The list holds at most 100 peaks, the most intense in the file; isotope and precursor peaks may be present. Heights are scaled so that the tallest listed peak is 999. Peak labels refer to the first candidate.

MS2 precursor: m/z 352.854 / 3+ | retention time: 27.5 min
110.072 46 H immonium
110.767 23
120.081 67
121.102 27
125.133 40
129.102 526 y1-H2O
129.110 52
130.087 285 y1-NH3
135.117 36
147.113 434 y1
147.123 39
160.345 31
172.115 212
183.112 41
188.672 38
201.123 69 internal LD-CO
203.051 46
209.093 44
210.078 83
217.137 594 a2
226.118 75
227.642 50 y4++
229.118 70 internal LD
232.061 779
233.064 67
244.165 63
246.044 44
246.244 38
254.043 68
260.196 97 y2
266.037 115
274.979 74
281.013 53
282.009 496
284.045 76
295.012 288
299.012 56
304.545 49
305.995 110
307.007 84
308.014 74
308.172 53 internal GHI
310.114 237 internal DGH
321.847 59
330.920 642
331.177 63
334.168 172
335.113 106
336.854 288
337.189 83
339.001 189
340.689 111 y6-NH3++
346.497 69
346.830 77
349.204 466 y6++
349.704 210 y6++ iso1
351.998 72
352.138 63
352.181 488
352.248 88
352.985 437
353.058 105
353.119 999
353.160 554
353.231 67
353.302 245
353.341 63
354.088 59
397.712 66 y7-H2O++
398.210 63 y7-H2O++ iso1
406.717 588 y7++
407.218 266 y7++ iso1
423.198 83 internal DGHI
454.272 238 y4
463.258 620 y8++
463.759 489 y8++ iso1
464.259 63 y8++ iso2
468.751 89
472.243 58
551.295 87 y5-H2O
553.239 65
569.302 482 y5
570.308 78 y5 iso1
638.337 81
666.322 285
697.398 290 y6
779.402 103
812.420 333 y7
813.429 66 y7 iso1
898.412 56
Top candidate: MLDKDGHIK (99%)
Molecular formula: C45H77N13O14S
Share of listed intensity explained: 44%
Cleavages seen: 7 of 8
Neutral mass: 1055.540 Da
Stretches of unproven order: G6-H7

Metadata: Species sampled: Homo sapiens. Acquired with HCD fragmentation.